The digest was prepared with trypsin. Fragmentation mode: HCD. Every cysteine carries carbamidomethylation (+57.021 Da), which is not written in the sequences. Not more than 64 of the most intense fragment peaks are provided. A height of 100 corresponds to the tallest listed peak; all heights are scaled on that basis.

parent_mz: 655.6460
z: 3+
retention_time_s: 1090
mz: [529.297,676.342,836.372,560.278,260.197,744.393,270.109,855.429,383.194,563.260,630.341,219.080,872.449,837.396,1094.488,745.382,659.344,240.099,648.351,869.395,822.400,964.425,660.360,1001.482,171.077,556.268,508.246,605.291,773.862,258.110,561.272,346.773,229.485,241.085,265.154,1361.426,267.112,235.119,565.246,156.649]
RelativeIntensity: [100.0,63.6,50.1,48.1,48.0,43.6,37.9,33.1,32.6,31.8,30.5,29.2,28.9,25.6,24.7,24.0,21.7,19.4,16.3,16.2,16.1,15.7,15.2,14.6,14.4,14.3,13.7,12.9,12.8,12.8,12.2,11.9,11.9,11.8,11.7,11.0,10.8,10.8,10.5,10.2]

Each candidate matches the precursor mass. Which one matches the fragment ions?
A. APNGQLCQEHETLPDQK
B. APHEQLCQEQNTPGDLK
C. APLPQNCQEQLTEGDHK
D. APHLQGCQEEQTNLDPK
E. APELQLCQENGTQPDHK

Candidate B. Matched b and y fragment ions: 1 for A, 11 for B, 0 for C, 0 for D and 0 for E.

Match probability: 0.99
Peak identities: 235.12 (internal PH) | 240.10 (internal EQ-H2O) | 258.11 (internal EQ) | 260.20 (y2+) | 265.15 (y5++) | 270.11 (internal PGD) | 383.19 (internal PGDL) | 529.30 (y5+) | 556.27 (y10-H2O++) | 563.26 (b5+) | 630.34 (y6+) | 648.35 (a6+) | 676.34 (b6+) | 744.39 (y7+) | 836.37 (b7+) | 855.43 (y8-NH3+) | 872.45 (y8+) | 964.43 (b8+) | 1001.48 (y9+)